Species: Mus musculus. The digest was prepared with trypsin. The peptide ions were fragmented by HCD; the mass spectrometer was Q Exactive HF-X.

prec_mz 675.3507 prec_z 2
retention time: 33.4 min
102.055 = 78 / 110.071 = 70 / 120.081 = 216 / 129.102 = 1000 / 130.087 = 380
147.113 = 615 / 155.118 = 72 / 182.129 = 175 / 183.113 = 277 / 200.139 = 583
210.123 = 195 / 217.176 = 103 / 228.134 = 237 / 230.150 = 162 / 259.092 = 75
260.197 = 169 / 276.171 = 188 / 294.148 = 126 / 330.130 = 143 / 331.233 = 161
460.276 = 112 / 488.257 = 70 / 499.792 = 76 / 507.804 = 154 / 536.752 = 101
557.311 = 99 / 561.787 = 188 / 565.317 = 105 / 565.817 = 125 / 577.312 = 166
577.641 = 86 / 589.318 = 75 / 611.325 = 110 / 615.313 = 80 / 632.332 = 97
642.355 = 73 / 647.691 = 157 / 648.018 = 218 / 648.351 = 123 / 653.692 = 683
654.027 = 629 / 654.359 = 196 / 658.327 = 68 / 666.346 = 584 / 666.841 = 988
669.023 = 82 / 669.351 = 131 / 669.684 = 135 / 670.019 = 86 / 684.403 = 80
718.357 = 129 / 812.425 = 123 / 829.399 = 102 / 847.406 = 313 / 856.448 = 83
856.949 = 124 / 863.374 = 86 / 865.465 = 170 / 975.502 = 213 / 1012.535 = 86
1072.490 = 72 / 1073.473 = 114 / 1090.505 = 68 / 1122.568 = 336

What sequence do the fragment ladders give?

The precursor ion (m/z 675.3507, charge 2+) has a neutral mass of 1348.687 Da.

In the y series, reading runs from the C-terminus and begins at water plus a proton (19.018):
y1 147.113: +128.095 = K
y2 260.197: +113.084 = L/I
y3 331.233: +71.036 = A
y4 460.276: +129.043 = E
y5 589.318: +129.042 = E
y6 718.357: +129.039 = E
y7 847.406: +129.049 = E
y8 975.502: +128.096 = K
y9 1122.568: +147.066 = F
What is left from the last y ion to MH+: 227.13 = a gap that may be A + R, or L/I + N, or Q + V (this step gives no order)

b series, reading in from the N-terminus, initial value a proton (1.007):
b2 228.134: +227.127 = a gap that may be A + R, or L/I + N, or Q + V (this step gives no order)
b? 1090.505: +862.371 = an unassigned stretch
From the last b ion up to MH+ less water: 241.18 = a gap that may be K + L/I (this step gives no order)

The steps fix [227.127]FKEEEEALK, where a mass stands for residues that they leave open. L = Leu or Ile.

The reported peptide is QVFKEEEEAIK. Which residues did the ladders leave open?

227.127: QV, 227.127 by calculation
The whole peptide comes to 1348.687 Da, against 1348.687 measured.

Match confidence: 99%
Interpreted peaks: y1 at 147.11, y2 at 260.20, y3 at 331.23, y4 at 460.28, y5 at 589.32, y6 at 718.36, y7 at 847.41, y8 at 975.50, y8++ at 488.26, y9 at 1122.57, y9++ at 561.79, y10++ at 611.33, b2 at 228.13, b9 at 1090.51, y1-H2O at 129.10, y1-NH3 at 130.09, y7-H2O at 829.40, b2-H2O at 210.12, b5-NH3 at 615.31, b9-H2O at 1072.49, b9-NH3 at 1073.47, b9-H2O++ at 536.75, a2 at 200.14, p-H2O++ at 666.35, p-NH3++ at 666.84, int. EE at 259.09, int. FK at 276.17, int. EEA at 330.13, Imm-E at 102.06, Imm-F at 120.08